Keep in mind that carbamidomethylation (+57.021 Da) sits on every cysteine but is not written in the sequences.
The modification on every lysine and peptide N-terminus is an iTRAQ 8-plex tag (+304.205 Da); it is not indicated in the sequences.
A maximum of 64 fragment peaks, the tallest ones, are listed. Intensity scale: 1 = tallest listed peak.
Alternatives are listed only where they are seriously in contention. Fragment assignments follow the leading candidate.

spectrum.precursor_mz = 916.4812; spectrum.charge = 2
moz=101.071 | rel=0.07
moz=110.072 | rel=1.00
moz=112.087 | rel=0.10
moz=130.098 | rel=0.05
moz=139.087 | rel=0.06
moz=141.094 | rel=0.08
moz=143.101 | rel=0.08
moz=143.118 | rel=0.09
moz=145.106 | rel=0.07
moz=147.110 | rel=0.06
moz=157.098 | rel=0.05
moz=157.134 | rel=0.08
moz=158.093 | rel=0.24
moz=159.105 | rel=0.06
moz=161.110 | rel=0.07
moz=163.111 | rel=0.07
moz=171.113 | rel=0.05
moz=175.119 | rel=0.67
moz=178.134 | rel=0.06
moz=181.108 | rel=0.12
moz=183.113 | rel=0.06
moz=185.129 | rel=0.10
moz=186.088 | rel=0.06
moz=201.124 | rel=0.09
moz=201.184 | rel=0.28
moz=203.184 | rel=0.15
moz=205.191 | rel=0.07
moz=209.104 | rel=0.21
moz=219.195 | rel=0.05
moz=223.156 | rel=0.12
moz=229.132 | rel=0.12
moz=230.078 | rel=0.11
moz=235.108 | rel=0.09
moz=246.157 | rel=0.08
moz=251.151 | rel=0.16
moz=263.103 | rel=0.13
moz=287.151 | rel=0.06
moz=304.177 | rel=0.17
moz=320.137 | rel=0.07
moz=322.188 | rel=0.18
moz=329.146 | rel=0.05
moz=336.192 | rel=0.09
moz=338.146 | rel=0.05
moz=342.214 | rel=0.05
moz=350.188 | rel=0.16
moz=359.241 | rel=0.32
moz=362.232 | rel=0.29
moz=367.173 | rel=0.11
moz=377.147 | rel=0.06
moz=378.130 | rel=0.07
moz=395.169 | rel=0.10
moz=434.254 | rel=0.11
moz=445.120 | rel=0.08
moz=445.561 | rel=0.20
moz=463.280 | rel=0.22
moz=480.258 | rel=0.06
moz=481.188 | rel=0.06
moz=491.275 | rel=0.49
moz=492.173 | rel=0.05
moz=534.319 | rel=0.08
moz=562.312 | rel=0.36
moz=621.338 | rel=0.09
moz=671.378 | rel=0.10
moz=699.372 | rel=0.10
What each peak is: 175.119 [y_1], 246.157 [y_2], 359.241 [y_3], 621.338 [y_5], 362.232 [b_1], 491.275 [b_2], 562.312 [b_3], 699.372 [b_4], 158.093 [y_1-NH3], 229.132 [y_2-NH3], 342.214 [y_3-NH3], 463.280 [a_2], 534.319 [a_3], 671.378 [a_4], 143.118 [internal AV-CO], 157.134 [internal LA-CO], 171.113 [internal AV], 181.108 [internal AH-CO], 185.129 [internal LA], 209.104 [internal AH], 223.156 [internal HL-CO], 230.078 [internal ND], 235.108 [internal DF-CO], 251.151 [internal HL], 263.103 [internal DF], 320.137 [internal EAH-H2O], 322.188 [internal AHL], 329.146 [internal VND], 338.146 [internal EAH], 377.147 [internal NDF], 378.130 [internal DFD], 492.173 [internal NDFD], 110.072 [H immonium], 112.087 [R-NH3 immonium]
Candidate peptides:
- GEAHLAVNDFDLAR (near certain)
Molecular formula: C73[13C]7H126N23[15N]O25
Monoisotopic mass: 1830.9531 Da
Precursor mass error: -2.9 ppm
Explained intensity: 69%
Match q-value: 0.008
Observed mass: 1830.948 Da
Residues the ladder does not order: L5-D9, F10-D11

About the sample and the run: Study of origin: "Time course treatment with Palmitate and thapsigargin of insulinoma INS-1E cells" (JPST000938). Organism: Rattus rattus. Sample details: material: INS-1E insulinoma cells; strain: INS-1E. Proteolysis was carried out with trypsin. MS2 spectra: HCD, acquired on LTQ Orbitrap Velos.